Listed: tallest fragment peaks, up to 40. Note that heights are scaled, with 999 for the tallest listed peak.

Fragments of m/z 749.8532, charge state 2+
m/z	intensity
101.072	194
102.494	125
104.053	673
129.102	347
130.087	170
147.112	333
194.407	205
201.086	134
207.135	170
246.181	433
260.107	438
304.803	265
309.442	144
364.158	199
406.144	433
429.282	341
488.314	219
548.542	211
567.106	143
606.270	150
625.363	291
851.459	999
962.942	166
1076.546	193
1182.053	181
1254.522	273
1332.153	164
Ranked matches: {"(pyro)-QYMQNPEHIEVK": "99%"}
PTMs: cyclisation to pyroglutamate on the N-terminus; Chemical formula: C66H99N17O21S; Matched intensity: 62%; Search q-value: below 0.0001; Species: Bacillus subtilis; Measured neutral mass: 1497.692 Da; Order taken from the database: Q1-M3, Q4-N5, P6-E7, I9-E10
Ion assignments:
101.07 imm. Q
104.05 imm. M
129.10 y1-H2O
130.09 y1-NH3
147.11 y1
246.18 y2
260.11 int. MQ
406.14 b3
488.31 y4
625.36 y5
851.46 y7
1076.55 y9-NH3

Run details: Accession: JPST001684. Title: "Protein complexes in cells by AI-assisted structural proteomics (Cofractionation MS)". The sample derives from Bacillus subtilis subsp. subtilis str. 168. Conditions of this sample: strain: 168. Proteolysis: trypsin. MS used: Q Exactive.